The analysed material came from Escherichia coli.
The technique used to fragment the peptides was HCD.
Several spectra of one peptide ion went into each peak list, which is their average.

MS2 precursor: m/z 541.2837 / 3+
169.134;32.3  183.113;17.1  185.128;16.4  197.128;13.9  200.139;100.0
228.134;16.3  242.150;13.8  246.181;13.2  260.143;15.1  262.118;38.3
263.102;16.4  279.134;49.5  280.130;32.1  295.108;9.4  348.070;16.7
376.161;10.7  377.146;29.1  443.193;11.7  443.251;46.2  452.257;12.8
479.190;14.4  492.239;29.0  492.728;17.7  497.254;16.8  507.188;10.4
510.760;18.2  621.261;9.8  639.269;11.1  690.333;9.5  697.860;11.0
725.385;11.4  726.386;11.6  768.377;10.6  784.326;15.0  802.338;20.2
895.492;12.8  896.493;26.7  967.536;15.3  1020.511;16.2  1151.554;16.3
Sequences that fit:
1. NIPVGSTVHNVEMKP - 0.60
Labelled peaks:
ion	m/z
a2	200.139
b2	228.134
y13^2	697.860